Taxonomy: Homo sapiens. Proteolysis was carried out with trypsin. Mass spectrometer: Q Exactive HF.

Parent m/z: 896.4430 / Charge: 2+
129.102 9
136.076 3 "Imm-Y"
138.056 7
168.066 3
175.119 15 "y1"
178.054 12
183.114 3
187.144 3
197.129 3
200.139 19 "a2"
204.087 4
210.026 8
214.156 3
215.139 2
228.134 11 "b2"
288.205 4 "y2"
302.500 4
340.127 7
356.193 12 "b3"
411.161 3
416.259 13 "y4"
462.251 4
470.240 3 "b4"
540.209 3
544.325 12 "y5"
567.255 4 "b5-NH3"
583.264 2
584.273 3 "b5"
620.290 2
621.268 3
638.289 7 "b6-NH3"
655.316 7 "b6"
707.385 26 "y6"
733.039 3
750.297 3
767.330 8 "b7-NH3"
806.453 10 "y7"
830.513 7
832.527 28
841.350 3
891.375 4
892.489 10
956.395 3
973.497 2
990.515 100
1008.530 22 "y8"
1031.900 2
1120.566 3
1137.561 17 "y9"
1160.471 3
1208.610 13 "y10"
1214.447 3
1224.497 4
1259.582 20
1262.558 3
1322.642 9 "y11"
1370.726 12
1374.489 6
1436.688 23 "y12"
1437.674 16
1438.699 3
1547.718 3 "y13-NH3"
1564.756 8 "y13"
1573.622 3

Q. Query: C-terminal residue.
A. It is arginine (R).

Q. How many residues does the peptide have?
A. It contains 15 residues.

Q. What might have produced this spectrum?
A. NLQNNAEW(+15.99)VYQGAIR - 0.90

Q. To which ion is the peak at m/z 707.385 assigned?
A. The peak at m/z 707.385 comes from y6, that is, the last 6 residues (YQGAIR), charge 1+.